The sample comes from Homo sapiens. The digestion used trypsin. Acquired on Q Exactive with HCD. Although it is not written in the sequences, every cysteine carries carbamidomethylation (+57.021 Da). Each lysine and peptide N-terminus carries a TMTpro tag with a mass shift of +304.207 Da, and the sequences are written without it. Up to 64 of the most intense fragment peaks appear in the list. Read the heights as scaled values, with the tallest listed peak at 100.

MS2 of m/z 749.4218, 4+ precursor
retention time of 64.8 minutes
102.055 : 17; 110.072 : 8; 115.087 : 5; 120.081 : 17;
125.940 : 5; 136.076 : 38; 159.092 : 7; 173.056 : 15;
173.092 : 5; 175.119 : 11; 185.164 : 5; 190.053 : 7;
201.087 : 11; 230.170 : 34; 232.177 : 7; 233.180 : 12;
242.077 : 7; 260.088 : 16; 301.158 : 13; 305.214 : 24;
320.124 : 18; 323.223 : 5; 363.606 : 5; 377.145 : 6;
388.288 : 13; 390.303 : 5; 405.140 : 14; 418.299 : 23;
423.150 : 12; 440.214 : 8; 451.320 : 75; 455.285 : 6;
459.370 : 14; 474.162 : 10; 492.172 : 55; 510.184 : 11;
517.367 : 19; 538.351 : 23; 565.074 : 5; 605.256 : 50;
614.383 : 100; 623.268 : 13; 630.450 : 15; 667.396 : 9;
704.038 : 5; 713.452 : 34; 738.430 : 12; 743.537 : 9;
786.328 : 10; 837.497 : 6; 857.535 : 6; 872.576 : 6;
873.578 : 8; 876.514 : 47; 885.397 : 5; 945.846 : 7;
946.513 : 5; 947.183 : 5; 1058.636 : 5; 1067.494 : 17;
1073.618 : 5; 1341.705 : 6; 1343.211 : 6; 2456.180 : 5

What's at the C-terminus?
Lysine [K].

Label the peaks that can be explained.
451.320 → y1
538.351 → y2
667.396 → y3
738.430 → y4
837.497 → y5
418.299 → b1
517.367 → b2
630.450 → b3
743.537 → b4
872.576 → b5
1058.636 → b7
390.303 → a1
455.285 → int(VILE)
102.055 → immonium E
305.214 → cleaved tag

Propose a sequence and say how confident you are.
#1 LVILEGELERSEERAEVAESK: very strong

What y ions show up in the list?
y1, y2, y3, y4 and y5.

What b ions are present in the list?
b1, b2, b3, b4, b5 and b7.

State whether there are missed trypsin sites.
2, on the C-terminal side of R10 and R14.

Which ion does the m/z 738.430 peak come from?
The peak at m/z 738.430 is y4: the last 4 residues (AESK), charge 1+.